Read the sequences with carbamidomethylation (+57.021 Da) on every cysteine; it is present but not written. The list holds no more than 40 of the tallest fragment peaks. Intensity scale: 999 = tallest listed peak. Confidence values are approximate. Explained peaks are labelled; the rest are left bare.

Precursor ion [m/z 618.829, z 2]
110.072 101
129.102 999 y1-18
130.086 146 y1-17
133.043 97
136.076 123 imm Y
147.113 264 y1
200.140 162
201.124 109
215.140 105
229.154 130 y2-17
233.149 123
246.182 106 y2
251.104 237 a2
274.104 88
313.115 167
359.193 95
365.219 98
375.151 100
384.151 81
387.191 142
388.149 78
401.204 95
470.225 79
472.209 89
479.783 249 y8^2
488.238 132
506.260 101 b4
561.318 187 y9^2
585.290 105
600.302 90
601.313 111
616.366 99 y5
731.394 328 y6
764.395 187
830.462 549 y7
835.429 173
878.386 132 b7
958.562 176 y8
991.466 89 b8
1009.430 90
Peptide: DYKVDQEIVK
Probability correct: 0.99
Runners-up: -
Mods: none
Formula: C55H89N13O19
Calculated monoisotopic mass: 1235.6398 Da
Matched intensity: 59%
Bond coverage: 8 of 9
Taxon: Danio rerio

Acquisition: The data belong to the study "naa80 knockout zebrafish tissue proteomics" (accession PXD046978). Sample origin: Danio rerio. Sample conditions: material: gut; genotype: wild type. Digestion was done with trypsin. Fragmentation by HCD; spectra measured on Orbitrap Exploris 480.